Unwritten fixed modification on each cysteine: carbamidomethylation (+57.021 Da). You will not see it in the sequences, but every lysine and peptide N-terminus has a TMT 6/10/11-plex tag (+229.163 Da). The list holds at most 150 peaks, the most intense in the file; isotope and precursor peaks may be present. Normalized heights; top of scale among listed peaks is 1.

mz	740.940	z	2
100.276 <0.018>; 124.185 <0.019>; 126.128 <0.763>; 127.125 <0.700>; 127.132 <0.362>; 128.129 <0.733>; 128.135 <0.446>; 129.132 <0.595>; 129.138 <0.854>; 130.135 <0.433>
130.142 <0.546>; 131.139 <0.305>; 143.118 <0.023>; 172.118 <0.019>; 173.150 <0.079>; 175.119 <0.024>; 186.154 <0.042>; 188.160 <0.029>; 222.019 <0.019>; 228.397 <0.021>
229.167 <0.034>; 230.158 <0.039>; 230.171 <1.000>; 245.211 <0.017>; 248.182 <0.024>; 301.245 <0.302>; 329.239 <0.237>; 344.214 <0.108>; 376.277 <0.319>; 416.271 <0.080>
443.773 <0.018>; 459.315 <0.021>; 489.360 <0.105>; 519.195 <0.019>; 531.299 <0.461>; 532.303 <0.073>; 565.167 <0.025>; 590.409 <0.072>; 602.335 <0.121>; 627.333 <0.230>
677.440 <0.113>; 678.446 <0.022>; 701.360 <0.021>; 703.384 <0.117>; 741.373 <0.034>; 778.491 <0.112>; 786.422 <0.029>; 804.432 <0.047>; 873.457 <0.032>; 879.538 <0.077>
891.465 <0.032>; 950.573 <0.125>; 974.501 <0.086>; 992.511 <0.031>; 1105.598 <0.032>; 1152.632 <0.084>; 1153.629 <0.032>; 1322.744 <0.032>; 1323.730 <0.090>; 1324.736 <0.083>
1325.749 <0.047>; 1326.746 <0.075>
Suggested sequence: VSDATTSTLK [99%]
Modifications: only the fixed ones; Theoretical neutral mass: 1479.8550 Da; Share of listed intensity explained: 89%; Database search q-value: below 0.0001; Species: Mus musculus; Measured neutral mass: 1479.865 Da; Order not fixed by the main ion series: none
Peak assignments:
- intact tag, 230.171
- tag reporter, 129.138
- tag reporter, 126.128
- tag reporter, 128.129
- tag reporter, 127.125
- tag reporter, 129.132
- tag reporter, 130.142
- b3, 531.299
- tag reporter, 128.135
- tag reporter, 130.135
- tag reporter, 127.132
- y1, 376.277
- tag reporter, 131.139
- a1, 301.245
- b1, 329.239
- y7, 950.573
- b4, 602.335
- b5, 703.384
- y4, 677.440
- y5, 778.491
- y2, 489.360
- b8-H2O, 974.501
- y9, 1152.632
- b2, 416.271
- y6, 879.538
- b3 13C, 532.303
- y3, 590.409
- b6, 804.432
- b9, 1105.598
- b7-H2O, 873.457
- b7, 891.465
- y9 13C, 1153.629
- b8, 992.511
- b6-H2O, 786.422
- y4 13C, 678.446

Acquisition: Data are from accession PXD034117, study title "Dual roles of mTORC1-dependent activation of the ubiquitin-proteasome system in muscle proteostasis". Source species: Mus musculus. Sample details: material: skeletal muscle. Peptides were generated by digestion with trypsin. Tandem mass spectra were obtained on Q Exactive HF.